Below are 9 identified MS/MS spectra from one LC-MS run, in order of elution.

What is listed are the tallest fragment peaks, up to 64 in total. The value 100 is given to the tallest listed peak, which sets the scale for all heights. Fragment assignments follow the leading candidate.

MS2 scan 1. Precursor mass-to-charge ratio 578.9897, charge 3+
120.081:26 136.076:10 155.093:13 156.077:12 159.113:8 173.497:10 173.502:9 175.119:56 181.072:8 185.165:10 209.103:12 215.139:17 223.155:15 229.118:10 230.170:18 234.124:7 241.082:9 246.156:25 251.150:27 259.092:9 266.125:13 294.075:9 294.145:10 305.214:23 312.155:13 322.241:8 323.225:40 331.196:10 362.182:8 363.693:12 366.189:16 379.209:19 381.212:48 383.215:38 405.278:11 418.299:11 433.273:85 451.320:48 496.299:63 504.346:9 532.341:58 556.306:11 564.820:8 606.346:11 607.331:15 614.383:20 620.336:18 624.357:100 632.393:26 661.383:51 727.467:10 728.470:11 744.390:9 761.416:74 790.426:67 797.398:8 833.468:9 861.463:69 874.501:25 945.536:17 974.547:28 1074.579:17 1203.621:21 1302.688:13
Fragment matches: 175.12 y1, 246.16 y2, 383.22 y3, 496.30 y4, 624.36 y5, 761.42 y6, 381.21 y6(2+), 874.50 y7, 945.54 y8, 1074.58 y9, 1203.62 y10, 1302.69 y11, 433.27 b1, 532.34 b2, 661.38 b3, 790.43 b4, 861.46 b5, 974.55 b6, 556.31 b7(2+), 620.34 b8(2+), 366.19 y3-17, 607.33 y5-17, 744.39 y6-17, 405.28 a1, 504.35 a2, 833.47 a5, 209.10 int(HA), 223.16 int(LH-28), 229.12 int(VE), 241.08 int(EE-18), 251.15 int(LH), 259.09 int(EE), 266.13 int(HQ), 379.21 int(LHQ), 305.21 intact tag
ID: (tmtpro)-QVEEALHQLHAR (almost certain)
Calculated monoisotopic mass: 1733.9498 Da | Precursor mass error: -1.4 ppm

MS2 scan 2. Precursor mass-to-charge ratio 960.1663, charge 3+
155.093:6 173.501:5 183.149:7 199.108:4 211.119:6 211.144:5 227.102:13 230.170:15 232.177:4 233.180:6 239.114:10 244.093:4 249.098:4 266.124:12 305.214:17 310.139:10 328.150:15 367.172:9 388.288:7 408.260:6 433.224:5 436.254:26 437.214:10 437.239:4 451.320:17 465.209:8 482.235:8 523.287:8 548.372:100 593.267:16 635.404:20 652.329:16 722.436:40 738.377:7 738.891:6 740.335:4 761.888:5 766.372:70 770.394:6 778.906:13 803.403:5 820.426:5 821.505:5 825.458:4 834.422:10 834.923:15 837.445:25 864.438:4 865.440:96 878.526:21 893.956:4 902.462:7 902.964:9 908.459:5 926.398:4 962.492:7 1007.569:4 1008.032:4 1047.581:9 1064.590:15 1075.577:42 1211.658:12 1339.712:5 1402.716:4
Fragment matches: 451.32 y1, 548.37 y2, 635.40 y3, 722.44 y4, 821.51 y5, 878.53 y6, 1007.57 y7, 1064.59 y8, 1211.66 y9, 1339.71 y10, 738.89 y11(2+), 902.46 y14(2+), 436.25 b1, 523.29 b2, 652.33 b3, 766.37 b4, 865.44 b5, 962.49 b6, 1075.58 b7, 1402.72 b10, 770.39 b11(2+), 834.42 b12(2+), 893.96 y14-17(2+), 408.26 a1, 738.38 a4, 837.45 a5, 1047.58 a7, 183.15 int(PL-28), 199.11 int(PE-28), 211.12 int(TH-28), 211.14 int(PL), 227.10 int(PE), 239.11 int(TH), 244.09 int(EN), 266.12 int(HQ), 310.14 int(PET-18), 328.15 int(PET), 367.17 int(THQ), 437.24 int(PLPE), 465.21 int(PETH), 593.27 int(PETHQ), 740.34 int(PETHQF), 305.21 intact tag, 834.92 b12(2+)+i, 902.96 y14(2+)+i
ID: (tmtpro)-MSENVPLPETHQFGEGVSSPK(tmtpro) (almost certain)
Calculated monoisotopic mass: 2877.4828 Da | Precursor mass error: -2.0 ppm

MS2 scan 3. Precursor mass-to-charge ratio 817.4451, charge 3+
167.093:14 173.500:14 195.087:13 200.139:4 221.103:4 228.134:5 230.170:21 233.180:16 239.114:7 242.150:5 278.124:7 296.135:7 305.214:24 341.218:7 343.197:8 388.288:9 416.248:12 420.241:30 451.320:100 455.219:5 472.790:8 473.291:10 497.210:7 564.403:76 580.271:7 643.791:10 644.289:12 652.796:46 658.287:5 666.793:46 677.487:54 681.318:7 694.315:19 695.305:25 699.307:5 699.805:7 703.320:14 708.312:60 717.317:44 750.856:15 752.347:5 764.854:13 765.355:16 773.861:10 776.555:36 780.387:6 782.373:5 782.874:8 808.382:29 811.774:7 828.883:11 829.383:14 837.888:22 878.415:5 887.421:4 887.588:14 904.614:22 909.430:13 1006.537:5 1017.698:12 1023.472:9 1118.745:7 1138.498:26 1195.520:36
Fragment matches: 451.32 y1, 564.40 y2, 677.49 y3, 776.56 y4, 904.61 y5, 1017.70 y6, 1118.75 y7, 420.24 b1, 580.27 b2, 808.38 b4, 909.43 b5, 1023.47 b6, 1138.50 b7, 1195.52 b8, 666.79 b9(2+), 717.32 b10(2+), 773.86 b11(2+), 837.89 b12(2+), 887.42 b13(2+), 887.59 y5-17, 708.31 b10-18(2+), 764.85 b11-18(2+), 828.88 b12-18(2+), 878.42 b13-18(2+), 681.32 a3, 780.39 a4, 811.77 parent-17(3+), 167.09 int(GH-28), 195.09 int(GH), 200.14 int(QV-28), 221.10 int(HT-18), 228.13 int(QV), 239.11 int(HT), 242.15 int(IQ), 278.12 int(GHT-18), 296.14 int(GHT), 341.22 int(IQV), 343.20 int(TIQ), 305.21 intact tag, 765.36 b11-18(2+)+i, 829.38 b12-18(2+)+i
ID: (tmtpro)-DC(cam)EVTNDGHTIQVILK(tmtpro) (almost certain)
Calculated monoisotopic mass: 2449.3132 Da | Precursor mass error: +0.1 ppm

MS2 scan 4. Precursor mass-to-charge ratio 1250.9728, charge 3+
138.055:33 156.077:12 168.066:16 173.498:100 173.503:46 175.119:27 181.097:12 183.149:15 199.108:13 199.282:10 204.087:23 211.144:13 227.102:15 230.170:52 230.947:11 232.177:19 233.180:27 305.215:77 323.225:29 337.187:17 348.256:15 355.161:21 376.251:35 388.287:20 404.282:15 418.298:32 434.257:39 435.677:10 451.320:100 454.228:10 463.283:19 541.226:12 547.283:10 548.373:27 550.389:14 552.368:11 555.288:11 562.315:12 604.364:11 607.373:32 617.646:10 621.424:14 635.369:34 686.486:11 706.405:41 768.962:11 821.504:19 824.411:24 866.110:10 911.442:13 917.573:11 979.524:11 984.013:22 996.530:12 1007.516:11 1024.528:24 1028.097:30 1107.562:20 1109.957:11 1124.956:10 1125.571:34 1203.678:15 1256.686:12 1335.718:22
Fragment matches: 451.32 y1, 434.26 b1, 562.32 b2, 824.41 b4, 911.44 b5, 1024.53 b6, 1125.57 b7, 1335.72 b9, 607.37 y3-18, 821.50 y5-64, 996.53 y6-18, 1107.56 b7-18, 355.16 int(PEQ), 541.23 int(PEQEG), 305.22 intact tag
ID: (tmtpro)-EQFDSLTPLPEQEGPTTGTVGTFELM(ox)SSK(tmtpro) (highly likely)
Calculated monoisotopic mass: 3749.8843 Da | Precursor mass error: +3.3 ppm

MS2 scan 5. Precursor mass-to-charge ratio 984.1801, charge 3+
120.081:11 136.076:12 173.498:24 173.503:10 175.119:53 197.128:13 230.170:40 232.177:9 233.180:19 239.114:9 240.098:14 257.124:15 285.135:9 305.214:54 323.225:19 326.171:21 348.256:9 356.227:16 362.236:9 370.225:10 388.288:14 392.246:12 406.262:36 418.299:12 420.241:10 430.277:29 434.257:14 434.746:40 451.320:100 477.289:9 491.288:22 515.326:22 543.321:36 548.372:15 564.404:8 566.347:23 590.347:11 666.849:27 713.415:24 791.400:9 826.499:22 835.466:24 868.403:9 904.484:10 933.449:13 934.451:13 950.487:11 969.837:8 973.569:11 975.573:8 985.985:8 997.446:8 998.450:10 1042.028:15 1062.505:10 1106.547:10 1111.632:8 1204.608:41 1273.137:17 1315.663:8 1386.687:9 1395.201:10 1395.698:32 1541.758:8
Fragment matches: 175.12 y1, 430.28 y4, 835.47 y7, 950.49 y8, 666.85 y11(2+), 1042.03 y17(2+), 1106.55 y18(2+), 1204.61 y20(2+), 1273.14 y21(2+), 406.26 b1, 543.32 b2, 370.23 b4(2+), 434.75 b5(2+), 491.29 b6(2+), 1315.66 y11-17, 1541.76 y13-17, 515.33 a2, 326.17 int(PVE), 120.08 F immonium, 136.08 Y immonium, 305.21 intact tag
ID: (tmtpro)-THPVEIFYTPEPERDYLEAAIR (highly likely)
Calculated monoisotopic mass: 2949.5197 Da | Precursor mass error: -0.4 ppm

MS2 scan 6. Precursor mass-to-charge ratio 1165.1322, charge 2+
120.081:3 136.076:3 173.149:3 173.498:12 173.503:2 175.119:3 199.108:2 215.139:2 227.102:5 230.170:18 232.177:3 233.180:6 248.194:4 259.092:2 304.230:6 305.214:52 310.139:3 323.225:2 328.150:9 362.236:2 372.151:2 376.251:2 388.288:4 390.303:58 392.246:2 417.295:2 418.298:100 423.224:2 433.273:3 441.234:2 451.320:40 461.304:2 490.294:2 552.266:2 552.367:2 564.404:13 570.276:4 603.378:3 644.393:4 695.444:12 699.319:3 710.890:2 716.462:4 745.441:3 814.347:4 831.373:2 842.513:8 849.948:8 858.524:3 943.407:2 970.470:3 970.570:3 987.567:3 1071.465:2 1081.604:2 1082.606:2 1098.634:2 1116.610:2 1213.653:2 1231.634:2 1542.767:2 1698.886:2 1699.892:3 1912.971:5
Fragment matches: 451.32 y1, 564.40 y2, 695.44 y3, 842.51 y4, 970.57 y5, 1098.63 y6, 1213.65 y7, 418.30 b1, 644.39 b3, 745.44 b4, 858.52 b5, 987.57 b6, 1116.61 b7, 1231.63 b8, 1081.60 y6-17, 390.30 a1, 199.11 int(PE-28), 215.14 int(TL), 227.10 int(PE), 259.09 int(EE), 310.14 int(PET-18), 328.15 int(PET), 372.15 int(DQQ), 441.23 int(PETL), 570.28 int(PETLE), 699.32 int(PETLEE), 120.08 F immonium, 305.21 intact tag, 1082.61 y6-17+i
ID: (tmtpro)-IPETLEEDQQFMLK(tmtpro) (almost certain)
Calculated monoisotopic mass: 2328.2532 Da | Precursor mass error: -1.5 ppm

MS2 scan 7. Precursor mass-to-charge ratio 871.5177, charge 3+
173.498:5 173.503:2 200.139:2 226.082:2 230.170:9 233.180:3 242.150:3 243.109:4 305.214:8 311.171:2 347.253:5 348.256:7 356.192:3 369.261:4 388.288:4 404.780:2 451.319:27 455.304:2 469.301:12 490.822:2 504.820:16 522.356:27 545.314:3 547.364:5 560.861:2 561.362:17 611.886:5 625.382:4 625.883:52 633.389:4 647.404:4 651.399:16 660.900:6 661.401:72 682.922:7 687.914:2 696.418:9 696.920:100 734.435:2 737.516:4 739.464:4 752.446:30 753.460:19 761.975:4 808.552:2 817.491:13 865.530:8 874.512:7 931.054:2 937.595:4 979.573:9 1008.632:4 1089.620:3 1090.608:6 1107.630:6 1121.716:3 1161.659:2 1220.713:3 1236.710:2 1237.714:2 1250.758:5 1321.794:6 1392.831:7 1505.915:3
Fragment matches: 451.32 y1, 522.36 y2, 651.40 y3, 752.45 y4, 865.53 y5, 979.57 y6, 1107.63 y7, 1220.71 y8, 737.52 b1, 369.26 b1(2+), 808.55 b2, 404.78 b2(2+), 937.60 b3, 469.30 b3(2+), 1008.63 b4, 504.82 b4(2+), 1121.72 b5, 561.36 b5(2+), 1250.76 b6, 625.88 b6(2+), 1321.79 b7, 661.40 b7(2+), 1392.83 b8, 696.92 b8(2+), 1505.92 b9, 753.46 b9(2+), 817.49 b10(2+), 874.51 b11(2+), 931.05 b12(2+), 633.39 y3-18, 734.44 y4-18, 1089.62 y7-18, 1090.61 y7-17, 545.31 y7-18(2+), 687.91 b8-18(2+), 242.15 int(IQ), 243.11 int(QN), 356.19 int(IQN), 305.21 intact tag
ID: (tmtpro)-K(tmtpro)AEALEAAIQNLTEAK(tmtpro) (almost certain)
Calculated monoisotopic mass: 2611.5367 Da | Precursor mass error: -2.1 ppm

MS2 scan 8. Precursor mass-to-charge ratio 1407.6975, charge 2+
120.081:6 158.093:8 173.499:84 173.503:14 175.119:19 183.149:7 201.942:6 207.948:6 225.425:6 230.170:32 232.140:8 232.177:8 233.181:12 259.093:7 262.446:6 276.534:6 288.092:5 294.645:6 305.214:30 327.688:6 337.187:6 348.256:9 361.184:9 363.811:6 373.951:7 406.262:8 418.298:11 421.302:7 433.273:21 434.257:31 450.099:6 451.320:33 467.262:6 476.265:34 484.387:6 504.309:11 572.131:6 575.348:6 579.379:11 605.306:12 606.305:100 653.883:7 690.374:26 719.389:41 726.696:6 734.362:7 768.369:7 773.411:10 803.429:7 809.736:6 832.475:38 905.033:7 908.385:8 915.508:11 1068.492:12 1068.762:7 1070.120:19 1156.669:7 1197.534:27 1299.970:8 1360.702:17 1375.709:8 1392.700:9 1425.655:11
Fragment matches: 175.12 y1, 476.27 y4, 605.31 y5, 768.37 y6, 1068.49 y8, 1197.53 y9, 1425.66 y11, 434.26 b1, 606.31 b3, 719.39 b4, 832.48 b5, 158.09 y1-17, 915.51 b6-18, 406.26 a1, 305.21 intact tag
ID: (tmtpro)-EGDIITLTNQIDENWYEGMLR (almost certain)
Calculated monoisotopic mass: 2813.3867 Da | Precursor mass error: -2.2 ppm

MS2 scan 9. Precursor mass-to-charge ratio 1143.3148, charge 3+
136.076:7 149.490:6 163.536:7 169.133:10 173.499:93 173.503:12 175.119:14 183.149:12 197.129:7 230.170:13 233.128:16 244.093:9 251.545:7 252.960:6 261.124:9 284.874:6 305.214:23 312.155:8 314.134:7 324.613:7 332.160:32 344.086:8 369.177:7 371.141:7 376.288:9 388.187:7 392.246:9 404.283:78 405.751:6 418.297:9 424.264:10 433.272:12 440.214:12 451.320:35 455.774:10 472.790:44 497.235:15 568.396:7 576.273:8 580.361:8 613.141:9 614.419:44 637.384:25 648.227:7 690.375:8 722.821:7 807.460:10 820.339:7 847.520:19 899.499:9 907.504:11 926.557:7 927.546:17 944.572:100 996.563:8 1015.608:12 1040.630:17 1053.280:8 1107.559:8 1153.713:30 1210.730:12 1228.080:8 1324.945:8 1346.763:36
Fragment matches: 451.32 y1, 580.36 y2, 637.38 y3, 847.52 y5, 424.26 y5(2+), 944.57 y6, 472.79 y6(2+), 1015.61 y7, 1346.76 y10, 404.28 b1, 614.42 b3, 927.55 b6, 1040.63 b7, 1153.71 b8, 1210.73 b9, 926.56 y6-18, 376.29 a1, 169.13 int(PV-28), 197.13 int(PV), 233.13 int(PY-28), 244.09 int(DQ), 261.12 int(PY), 312.16 int(PVD), 314.13 int(PSE), 332.16 int(PYA), 369.18 int(GPVD), 440.21 int(PVDQ), 136.08 Y immonium, 305.21 intact tag
ID: (tmtpro)-VPLPSEILGPVDQYLGVPYAAPPIGEK(tmtpro) (almost certain)
Calculated monoisotopic mass: 3426.9300 Da | Precursor mass error: -2.2 ppm

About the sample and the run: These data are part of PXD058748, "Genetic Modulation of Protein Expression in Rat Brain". Taxonomy: Rattus norvegicus. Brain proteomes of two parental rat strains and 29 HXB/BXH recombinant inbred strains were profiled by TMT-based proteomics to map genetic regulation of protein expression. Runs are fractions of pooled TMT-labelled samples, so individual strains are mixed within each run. Conditions of this sample: material: whole brain. Peptides were produced with trypsin as the protease. Fragmentation by HCD; spectra measured on Orbitrap Fusion.